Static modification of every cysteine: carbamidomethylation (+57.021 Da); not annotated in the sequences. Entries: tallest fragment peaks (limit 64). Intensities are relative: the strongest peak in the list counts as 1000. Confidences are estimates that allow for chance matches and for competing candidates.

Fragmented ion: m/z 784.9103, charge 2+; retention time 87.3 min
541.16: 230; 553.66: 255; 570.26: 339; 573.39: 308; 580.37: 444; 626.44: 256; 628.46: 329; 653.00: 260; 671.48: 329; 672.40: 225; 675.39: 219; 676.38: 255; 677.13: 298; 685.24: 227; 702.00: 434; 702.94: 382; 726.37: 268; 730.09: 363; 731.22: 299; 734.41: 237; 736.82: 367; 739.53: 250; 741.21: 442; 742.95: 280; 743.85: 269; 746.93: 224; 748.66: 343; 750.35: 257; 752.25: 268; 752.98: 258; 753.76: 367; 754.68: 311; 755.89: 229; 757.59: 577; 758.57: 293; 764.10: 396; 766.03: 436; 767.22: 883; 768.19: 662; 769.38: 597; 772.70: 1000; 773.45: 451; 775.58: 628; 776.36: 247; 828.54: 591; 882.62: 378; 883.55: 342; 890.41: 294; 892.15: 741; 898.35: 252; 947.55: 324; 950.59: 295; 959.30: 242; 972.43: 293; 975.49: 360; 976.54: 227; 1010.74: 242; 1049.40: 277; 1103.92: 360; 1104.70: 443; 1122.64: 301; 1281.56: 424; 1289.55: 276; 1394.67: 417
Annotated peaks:
y5: 628.46
y6 +E: 757.59
y7 +A: 828.54
y8 +F: 975.49
y9 +E: 1104.70
y10++ +M(ox): 626.44
b6: 741.21
b11: 1281.56
b12 +L: 1394.67
y6 isotope: 758.57
y8 isotope: 976.54
Interpretation: GFIM(ox)EFAENLILR - 99%
Elemental formula: C72H113N17O20S
Calculated monoisotopic mass: 1567.8069 Da
Explained intensity: 19%
Bonds covered: 8 of 12
Measured neutral mass: 1567.806 Da
Order taken from the database: G1-I3, N9-I11

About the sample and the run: Proteins were proteolysed with trypsin. Fragmentation method: CID. Expect fragment mass errors of up to 0.5 m/z.